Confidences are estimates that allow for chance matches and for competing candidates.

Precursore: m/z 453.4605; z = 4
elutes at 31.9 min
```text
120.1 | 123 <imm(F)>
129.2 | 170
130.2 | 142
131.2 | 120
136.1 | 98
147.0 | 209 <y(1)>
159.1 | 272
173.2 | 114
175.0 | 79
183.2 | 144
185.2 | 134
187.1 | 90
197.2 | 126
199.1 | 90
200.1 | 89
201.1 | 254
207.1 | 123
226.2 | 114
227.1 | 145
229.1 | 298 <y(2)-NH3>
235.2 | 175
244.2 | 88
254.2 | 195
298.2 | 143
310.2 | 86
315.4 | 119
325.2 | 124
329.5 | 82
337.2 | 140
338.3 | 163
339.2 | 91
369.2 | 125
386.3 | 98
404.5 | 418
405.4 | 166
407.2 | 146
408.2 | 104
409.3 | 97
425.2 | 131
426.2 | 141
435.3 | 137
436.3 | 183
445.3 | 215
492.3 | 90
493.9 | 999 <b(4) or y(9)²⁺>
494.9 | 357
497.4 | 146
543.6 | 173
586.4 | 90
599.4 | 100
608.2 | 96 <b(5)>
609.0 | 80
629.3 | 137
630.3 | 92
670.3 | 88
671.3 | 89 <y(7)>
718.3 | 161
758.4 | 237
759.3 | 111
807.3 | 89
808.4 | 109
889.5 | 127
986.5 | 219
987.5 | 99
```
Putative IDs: {"MFSQNDTRC[+57.0215]AGPEAVK": "90%"}
Mods: carbamidomethylation on C9; Elemental formula: C74H119N23O26S2; Calculated mass: 1809.8138 Da; Precursor error: -0.5 ppm; Matched intensity: 18%; Cleavages seen: 3 of 15; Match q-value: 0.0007

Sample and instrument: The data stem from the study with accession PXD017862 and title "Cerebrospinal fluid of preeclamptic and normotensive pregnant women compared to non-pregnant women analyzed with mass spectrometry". Species sampled: Homo sapiens. Conditions of this sample: material: cerebrospinal fluid; clinical group: preeclampsia. The proteins were cleaved with trypsin. Measurements were performed with Orbitrap Fusion Lumos as the instrument. The fragment scans are low resolution (about ±0.5 m/z).